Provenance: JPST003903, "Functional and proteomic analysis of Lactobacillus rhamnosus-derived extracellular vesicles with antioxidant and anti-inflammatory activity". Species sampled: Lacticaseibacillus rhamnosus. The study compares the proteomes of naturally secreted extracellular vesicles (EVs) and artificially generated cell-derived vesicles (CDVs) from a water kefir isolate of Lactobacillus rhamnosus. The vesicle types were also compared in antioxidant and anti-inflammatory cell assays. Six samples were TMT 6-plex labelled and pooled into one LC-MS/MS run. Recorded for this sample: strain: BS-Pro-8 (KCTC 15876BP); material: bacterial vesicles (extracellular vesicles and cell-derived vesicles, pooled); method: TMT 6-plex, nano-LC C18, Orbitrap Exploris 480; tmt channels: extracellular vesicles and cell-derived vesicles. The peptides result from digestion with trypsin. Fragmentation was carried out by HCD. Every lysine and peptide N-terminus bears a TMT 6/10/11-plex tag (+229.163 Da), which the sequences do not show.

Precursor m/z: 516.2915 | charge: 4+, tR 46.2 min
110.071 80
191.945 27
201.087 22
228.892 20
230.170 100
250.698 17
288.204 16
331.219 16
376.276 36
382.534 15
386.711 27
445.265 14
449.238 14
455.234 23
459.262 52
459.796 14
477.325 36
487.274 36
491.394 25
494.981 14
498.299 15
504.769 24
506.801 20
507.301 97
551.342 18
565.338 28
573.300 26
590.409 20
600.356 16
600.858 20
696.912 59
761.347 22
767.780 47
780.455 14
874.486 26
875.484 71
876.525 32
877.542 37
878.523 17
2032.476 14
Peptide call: EQLHAAEHAQQLTK
Estimated probability: 99%
Modified residues: only the fixed ones
Share of listed intensity explained: 33%
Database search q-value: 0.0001
Residues whose order the peaks leave open: E1-Q2, H4-E7, A9-Q11
Fragment assignments:
230.17 intact tag
110.07 imm. H
477.33 y2
376.28 y1
487.27 b2
573.30 b8^2
504.77 b7^2
590.41 y3
331.22 a1
600.36 b3
382.53 b8^3